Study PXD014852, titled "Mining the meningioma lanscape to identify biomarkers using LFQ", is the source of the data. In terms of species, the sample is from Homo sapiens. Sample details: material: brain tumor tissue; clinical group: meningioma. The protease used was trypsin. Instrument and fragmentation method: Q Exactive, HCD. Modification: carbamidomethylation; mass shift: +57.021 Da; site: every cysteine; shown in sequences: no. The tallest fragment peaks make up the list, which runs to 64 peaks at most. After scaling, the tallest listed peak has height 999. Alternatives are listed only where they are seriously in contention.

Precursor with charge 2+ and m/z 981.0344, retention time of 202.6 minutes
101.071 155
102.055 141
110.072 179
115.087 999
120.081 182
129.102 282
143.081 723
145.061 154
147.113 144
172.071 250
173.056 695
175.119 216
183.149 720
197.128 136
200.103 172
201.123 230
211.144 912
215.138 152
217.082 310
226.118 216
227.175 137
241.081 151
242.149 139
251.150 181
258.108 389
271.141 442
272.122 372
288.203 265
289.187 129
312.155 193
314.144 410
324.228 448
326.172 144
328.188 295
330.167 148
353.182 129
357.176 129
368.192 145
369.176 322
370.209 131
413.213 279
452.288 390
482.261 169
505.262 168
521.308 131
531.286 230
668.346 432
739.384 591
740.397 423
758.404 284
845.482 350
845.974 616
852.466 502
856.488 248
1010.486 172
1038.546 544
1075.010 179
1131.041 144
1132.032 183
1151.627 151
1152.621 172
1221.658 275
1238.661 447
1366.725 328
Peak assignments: 175.12 [y_1 +R] | 288.20 [y_2 +I] | 531.29 [y_4 +NE] | 668.35 [y_5 +H] | 739.38 [y_6 +A] | 852.47 [y_7 +L] | 1038.55 [y_8 +W] | 1151.63 [y_9 +L] | 1238.66 [y_10 +S] | 1366.73 [y_11 +Q] | 845.48 [y_14++ +PLL] | 173.06 [b_1 +(carb)-E] | 272.12 [b_2 +V] | 369.18 [b_3 +P] | 482.26 [b_4 +L] | 145.06 [a_1] | 324.23 [internal PLL] | 357.18 [internal NEI] | 452.29 [internal PLLQ] | 101.07 [immonium Q] | 102.06 [immonium E] | 110.07 [immonium H] | 1152.62 [y_9 iso1]
Top hit: (carb)-EVPLLQSLWLAHNEIR - 0.90
Modifications: carbamylation on the N-terminus | Elemental formula: C89H141N25O25 | Bond coverage: 14 of 15 | Taxon: Homo sapiens | Order taken from the database: N13-E14